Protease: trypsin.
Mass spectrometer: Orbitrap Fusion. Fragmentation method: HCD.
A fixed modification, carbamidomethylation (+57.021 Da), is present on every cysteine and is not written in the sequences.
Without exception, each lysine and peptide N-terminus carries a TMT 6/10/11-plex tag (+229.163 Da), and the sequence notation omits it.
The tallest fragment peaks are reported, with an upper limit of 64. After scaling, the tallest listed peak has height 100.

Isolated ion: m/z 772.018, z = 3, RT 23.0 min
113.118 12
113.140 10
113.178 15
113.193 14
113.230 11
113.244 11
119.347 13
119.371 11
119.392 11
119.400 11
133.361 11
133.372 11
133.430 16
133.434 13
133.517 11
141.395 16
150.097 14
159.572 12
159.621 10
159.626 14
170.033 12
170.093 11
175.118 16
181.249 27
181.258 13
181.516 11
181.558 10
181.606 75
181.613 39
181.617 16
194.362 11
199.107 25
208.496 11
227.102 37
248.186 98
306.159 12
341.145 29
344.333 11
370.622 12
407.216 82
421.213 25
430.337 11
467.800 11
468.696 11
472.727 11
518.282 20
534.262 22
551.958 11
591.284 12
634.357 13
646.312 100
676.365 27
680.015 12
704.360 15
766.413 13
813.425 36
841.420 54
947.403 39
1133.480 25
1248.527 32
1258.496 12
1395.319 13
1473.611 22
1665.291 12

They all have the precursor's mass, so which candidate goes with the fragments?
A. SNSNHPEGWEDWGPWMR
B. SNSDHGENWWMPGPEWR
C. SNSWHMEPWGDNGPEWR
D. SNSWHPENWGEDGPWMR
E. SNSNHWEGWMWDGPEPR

D, which is SNSWHPENWGEDGPWMR. The number of matched b and y ions is 5 for A, 2 for B, 6 for C, 12 for D and 2 for E.

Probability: 0.99
Marked peaks:
175.118: y1
306.159: y2
341.145: int(PEN)
421.213: b5++
518.282: b3
534.262: b7++
591.284: b8++
646.312: y5
676.365: a4
704.360: b4
813.425: a5
841.420: b5
947.403: y8
1133.480: y9
1473.611: y12